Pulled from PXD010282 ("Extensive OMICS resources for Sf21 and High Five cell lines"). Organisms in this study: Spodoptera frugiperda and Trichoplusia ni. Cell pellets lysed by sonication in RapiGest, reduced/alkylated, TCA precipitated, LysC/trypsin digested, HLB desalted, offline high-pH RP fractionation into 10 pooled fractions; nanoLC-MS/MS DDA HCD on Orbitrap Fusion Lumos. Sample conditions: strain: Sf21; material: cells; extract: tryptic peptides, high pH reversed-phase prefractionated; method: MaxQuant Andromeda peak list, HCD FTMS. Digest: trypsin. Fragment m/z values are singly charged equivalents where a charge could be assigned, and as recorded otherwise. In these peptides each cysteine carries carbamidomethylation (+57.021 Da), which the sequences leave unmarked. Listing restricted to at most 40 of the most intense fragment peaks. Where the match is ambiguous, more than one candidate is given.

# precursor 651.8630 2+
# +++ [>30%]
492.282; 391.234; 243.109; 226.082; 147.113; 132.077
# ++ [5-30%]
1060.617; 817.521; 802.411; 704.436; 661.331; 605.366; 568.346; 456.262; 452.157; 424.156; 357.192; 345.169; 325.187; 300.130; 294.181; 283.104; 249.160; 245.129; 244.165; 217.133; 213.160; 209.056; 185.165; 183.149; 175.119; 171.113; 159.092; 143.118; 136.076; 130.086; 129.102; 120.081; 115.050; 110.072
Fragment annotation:
120.081,imm F
129.102,y1-H2O+
130.086,y1-NH3+
147.113,y1+
159.092,imm W
185.165,int(LV-CO)
213.160,int(LV)
217.133,int(PF-CO)
226.082,b2-NH3+
243.109,b2+
245.129,int(PF)
283.104,b3-NH3+
294.181,y2+
300.130,b3+
357.192,int(GWL)
391.234,y3+
456.262,int(GWLV)
492.282,y4+
605.366,y5+
704.436,y6+
817.521,y7+
1060.617,y9+
Candidates:
1. NQGWLVITPFK | very strong
Chemical formula: C63H95N15O15
Error: -1.4 ppm
Share of listed intensity explained: 64%